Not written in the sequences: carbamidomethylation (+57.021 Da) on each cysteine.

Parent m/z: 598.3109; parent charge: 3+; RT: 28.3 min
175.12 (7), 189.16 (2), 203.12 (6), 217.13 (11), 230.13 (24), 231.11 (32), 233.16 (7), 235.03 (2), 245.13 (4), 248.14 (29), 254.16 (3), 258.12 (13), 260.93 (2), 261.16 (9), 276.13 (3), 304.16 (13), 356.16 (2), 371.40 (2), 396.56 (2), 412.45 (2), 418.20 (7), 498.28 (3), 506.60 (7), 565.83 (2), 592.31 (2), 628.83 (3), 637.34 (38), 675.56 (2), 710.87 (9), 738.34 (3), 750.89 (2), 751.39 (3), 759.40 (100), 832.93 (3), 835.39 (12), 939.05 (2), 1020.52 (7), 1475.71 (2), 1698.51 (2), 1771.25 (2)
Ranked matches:
  QFPFPRPPHQKEER - 0.99
Error: -3.4 ppm
Backbone bonds with an ion: 7 of 13
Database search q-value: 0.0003
Measured neutral mass: 1791.911 Da
Residues whose order the peaks leave open: P5-R6, P7-E12
Marked peaks:
759.40 y12++
637.34 y10++
248.14 a2+
258.12 b2-H2O+
304.16 y2+
217.13 int FP-CO
710.87 y11++
506.60 y12+++
175.12 y1+
1020.52 y8+
245.13 int FP
276.13 b2+
498.28 int PFPR
628.83 y10-NH3++
751.39 y12-NH3++ isotope
254.16 int PR
832.93 y13++
750.89 y12-NH3++
592.31 p-H2O+++
356.16 b3-NH3+

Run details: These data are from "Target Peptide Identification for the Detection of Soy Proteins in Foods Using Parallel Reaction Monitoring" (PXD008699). The sample comes from Glycine max. Recorded for this sample: material: seed (soy ingredient); extract: Tris-HCl urea DTT PVPP buffer, tryptic digest. For digestion, trypsin was used. For these measurements the instrument was Q Exactive and fragmentation was done by HCD.